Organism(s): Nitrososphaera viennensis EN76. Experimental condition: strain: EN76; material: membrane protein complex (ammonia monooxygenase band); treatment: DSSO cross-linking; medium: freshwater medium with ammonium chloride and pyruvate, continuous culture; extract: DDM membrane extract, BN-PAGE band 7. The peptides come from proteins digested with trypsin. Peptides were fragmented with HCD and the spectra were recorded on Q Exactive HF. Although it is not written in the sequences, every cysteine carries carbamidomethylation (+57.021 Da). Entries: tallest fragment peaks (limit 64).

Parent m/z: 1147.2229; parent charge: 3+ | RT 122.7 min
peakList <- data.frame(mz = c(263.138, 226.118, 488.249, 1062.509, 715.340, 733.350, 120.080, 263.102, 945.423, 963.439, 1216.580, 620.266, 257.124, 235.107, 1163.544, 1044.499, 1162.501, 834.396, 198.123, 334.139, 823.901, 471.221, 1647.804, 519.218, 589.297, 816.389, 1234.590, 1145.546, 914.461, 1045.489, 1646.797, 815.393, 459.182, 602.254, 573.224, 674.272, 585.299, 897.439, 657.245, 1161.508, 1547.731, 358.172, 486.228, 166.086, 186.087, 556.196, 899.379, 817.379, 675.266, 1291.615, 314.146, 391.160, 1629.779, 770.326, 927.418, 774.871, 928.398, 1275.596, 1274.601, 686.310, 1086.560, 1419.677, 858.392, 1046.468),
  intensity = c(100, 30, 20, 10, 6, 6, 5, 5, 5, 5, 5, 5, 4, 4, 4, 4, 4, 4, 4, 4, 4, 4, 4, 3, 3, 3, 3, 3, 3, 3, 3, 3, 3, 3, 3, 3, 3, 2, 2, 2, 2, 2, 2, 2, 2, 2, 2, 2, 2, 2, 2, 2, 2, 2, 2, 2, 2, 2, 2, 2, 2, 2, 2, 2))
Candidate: DFAGQTLTEVTAGQQVFLSTAITNNQDTPQPF
Estimated probability: 99%
Mods: none | Calculated monoisotopic mass: 3438.6579 Da | Intensity explained: 86% | Cleavages seen: 21 of 31 | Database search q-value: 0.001 | From protein: Uncharacterized protein (NVIE_016740, A0A060HS03) | Species: Nitrososphaera viennensis | Neutral mass: 3438.647 Da | Termini: one end was not made by the enzyme
Peaks accounted for:
F immonium	120.080
y_1	166.086
internal-GQ	186.087
internal-PQ-CO	198.123
internal-PQ	226.118
a_2	235.107
internal-QQ	257.124
b_2	263.102
y_2	263.138
internal-GQQ	314.146
b_3	334.139
internal-AGQT	358.172
b_4	391.160
internal-NQDT	459.182
y_4-NH3	471.221
y_4	488.249
b_5	519.218
y_5	589.297
b_6-H2O	602.254
b_6	620.266
y_6-H2O	686.310
b_7-H2O	715.340
b_7	733.350
b_8-H2O	816.389
b_8	834.396
b_9-H2O	945.423
b_9	963.439
b_10-H2O	1044.499
b_10-NH3	1045.489
b_10	1062.509
b_11-H2O	1145.546
y_10	1161.508
b_11	1163.544
b_12-H2O	1216.580
b_12	1234.590
y_11	1274.601
y_11 iso1	1275.596
b_13	1291.615
b_14	1419.677
b_15	1547.731
b_16-NH3	1629.779
b_16	1646.797
b_16 iso1	1647.804